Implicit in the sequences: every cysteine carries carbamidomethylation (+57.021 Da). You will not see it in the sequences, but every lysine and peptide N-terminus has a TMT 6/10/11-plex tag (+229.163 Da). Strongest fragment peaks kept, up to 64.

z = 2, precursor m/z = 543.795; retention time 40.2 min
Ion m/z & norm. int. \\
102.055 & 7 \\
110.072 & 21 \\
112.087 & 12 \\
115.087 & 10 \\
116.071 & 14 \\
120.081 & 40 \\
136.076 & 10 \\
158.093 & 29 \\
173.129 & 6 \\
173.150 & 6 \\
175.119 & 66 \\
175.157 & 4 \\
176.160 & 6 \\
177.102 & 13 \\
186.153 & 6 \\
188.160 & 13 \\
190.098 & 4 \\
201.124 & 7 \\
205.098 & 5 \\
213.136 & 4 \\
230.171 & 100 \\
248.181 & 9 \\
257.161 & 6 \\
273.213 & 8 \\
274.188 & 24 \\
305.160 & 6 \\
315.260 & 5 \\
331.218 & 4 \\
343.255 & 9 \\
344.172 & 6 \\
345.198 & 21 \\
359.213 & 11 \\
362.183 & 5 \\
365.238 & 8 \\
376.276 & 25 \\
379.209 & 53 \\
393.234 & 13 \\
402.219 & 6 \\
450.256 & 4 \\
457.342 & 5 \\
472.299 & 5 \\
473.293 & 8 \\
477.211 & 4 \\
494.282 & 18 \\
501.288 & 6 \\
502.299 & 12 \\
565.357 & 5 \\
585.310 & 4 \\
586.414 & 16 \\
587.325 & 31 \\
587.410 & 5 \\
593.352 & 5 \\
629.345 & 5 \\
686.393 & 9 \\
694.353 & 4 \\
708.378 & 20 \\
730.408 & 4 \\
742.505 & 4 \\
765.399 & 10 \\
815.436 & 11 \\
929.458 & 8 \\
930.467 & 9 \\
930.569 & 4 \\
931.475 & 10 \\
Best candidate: YTVDGFR, 99%
Elemental formula: C47[13C]4H76N11[15N]O14; Calculated mass: 1085.5708 Da; Share of listed intensity explained: 49%; Taxon: Mus musculus
Peaks accounted for: {"y1": 175.119, "y3": 379.209, "y6": 694.353, "b1": 393.234, "b2": 494.282, "b3": 593.352, "b4": 708.378, "b5": 765.399, "y1-17": 158.093, "y2-17": 305.160, "y3-17": 362.183, "y4-17": 477.211, "a1": 365.238, "a3": 565.357, "Imm-R-17": 112.087, "Imm-F": 120.081, "Imm-Y": 136.076, "whole tag": 230.171}

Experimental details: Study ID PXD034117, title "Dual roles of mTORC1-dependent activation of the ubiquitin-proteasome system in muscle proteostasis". The specimen is from Mus musculus. Recorded for this sample: material: skeletal muscle. The protease here was trypsin. The mass spectrometer was Q Exactive HF.